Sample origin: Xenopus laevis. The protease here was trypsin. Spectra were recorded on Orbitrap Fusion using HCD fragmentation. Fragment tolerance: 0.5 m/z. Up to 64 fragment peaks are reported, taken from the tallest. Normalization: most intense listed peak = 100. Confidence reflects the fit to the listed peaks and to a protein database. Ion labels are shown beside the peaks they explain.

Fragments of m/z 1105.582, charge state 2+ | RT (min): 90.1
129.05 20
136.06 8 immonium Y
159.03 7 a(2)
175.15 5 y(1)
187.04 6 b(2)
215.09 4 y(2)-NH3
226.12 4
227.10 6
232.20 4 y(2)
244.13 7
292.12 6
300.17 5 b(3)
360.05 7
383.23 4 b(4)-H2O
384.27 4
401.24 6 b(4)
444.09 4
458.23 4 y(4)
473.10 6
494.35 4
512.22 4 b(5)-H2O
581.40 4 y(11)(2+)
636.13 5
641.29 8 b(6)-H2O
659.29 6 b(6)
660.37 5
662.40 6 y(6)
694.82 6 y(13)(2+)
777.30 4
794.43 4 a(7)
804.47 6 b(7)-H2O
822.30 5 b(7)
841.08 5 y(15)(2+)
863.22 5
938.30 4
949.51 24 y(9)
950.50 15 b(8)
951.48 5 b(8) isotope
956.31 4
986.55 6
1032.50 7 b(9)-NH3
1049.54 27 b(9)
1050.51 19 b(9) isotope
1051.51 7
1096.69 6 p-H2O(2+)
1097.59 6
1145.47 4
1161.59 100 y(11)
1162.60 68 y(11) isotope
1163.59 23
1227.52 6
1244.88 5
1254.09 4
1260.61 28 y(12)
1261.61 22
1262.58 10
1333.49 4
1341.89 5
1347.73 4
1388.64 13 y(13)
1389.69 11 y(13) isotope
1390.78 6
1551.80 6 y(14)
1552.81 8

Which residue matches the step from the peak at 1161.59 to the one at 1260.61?
With a residue mass of 99.07, valine (V) matches the gap of 99.02.

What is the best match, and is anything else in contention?
SVLTEEYKVPDGMVGFIIGR (99%)

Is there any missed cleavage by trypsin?
The peptide has 1, after K8.

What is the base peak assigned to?
m/z 1161.59 = y(11); the last 11 residues (PDGMVGFIIGR), charge 1+.

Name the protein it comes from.
Far upstream element-binding protein 1 (fubp1.S, A0A8J0V8K7), residues 87 to 106 (shared; other genes: 1).